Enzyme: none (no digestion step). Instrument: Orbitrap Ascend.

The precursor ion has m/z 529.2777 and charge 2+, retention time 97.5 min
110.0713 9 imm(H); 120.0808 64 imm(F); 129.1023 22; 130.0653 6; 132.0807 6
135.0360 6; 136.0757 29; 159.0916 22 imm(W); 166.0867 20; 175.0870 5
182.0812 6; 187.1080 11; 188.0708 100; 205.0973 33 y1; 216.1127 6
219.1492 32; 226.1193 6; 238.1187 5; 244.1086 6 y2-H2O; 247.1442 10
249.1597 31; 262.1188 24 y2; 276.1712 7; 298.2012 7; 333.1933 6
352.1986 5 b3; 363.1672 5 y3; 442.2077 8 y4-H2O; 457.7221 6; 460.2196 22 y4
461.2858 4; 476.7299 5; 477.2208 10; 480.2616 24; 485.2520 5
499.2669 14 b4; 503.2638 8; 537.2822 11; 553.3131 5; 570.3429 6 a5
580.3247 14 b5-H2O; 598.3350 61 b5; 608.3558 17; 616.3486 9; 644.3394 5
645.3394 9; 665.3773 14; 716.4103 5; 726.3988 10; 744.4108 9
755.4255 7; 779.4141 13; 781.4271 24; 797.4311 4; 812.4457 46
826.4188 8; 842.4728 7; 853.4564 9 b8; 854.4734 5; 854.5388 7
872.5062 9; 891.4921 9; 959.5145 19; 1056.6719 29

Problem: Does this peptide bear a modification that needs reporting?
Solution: No, there is none to report.

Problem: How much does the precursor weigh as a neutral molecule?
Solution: With 1.00728 as the proton mass, (m/z − 1.00728) × 2 = 1056.541 Da.

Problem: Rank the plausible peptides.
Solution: HTLFVPTGW (prob. 99%)

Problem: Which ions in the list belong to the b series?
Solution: b3, b4, b5 and b8.

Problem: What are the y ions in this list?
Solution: y1, y2, y3 and y4.